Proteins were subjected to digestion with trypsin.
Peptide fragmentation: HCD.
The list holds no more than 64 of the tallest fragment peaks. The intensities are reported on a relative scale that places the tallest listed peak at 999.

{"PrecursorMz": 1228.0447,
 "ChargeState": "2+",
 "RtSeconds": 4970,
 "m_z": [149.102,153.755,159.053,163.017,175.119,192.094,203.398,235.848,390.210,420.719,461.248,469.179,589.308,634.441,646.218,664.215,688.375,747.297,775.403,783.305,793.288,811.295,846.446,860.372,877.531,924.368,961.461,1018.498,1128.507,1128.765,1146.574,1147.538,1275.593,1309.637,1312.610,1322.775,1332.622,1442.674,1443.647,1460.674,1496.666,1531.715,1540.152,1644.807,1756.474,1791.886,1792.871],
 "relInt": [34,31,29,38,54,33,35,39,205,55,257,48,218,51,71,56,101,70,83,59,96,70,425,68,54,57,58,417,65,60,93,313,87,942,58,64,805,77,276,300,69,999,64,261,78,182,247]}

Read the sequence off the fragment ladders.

For the precursor at m/z 1228.0447 in charge state 2+, the neutral mass is 2454.075 Da.

With water plus a proton (19.018) as the starting point, the y ladder from the C-terminus reads:
y1 175.119: +156.101 = R
y? 390.210: +215.091 = a gap, perhaps N + T, or Q + S
y? 461.248: +71.038 = A
y? 589.308: +128.060 = Q
y? 688.375: +99.067 = V
y? 775.403: +87.028 = S
y? 846.446: +71.043 = A
y? 961.461: +115.015 = D
y? 1018.498: +57.037 = G
y? 1147.538: +129.040 = E
y? 1275.593: +128.055 = Q
y? 1332.622: +57.029 = G
y? 1460.674: +128.052 = Q
y? 1531.715: +71.041 = A
y? 1644.807: +113.092 = L/I
y? 1791.886: +147.079 = F
Delta mass, final y ion to intact peptide (MH+): 663.20 = residues left unassigned

b series, read from the N-terminus, starting from a proton (1.007):
b? 811.295: +810.288 = residues left unassigned
b? 924.368: +113.073 = L/I

What the steps support is [663.20]FLAQGQEGDASVQA[215.091]R; they leave the rest open. Each L may be isoleucine.

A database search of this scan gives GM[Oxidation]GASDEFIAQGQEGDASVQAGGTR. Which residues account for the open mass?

663.20 Da is GM[Oxidation]GASDE, whose residues add up to 663.217.
215.091 Da is GGT, whose residues add up to 215.091.
Total: 2454.072 Da calculated, 2454.075 Da from the precursor.

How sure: 0.99
Peak labels: 175.119: y1 | 390.210: y4 | 461.248: y5 | 589.308: y6 | 688.375: y7 | 775.403: y8 | 846.446: y9 | 961.461: y10 | 1018.498: y11 | 1147.538: y12 | 1275.593: y13 | 1332.622: y14 | 1460.674: y15 | 1531.715: y16 | 1644.807: y17 | 1791.886: y18 | 811.295: b8 | 924.368: b9 | 1442.674: y15-H2O | 1443.647: y15-NH3 | 646.218: b7-H2O | 747.297: b8-CH4SO | 793.288: b8-H2O | 783.305: a8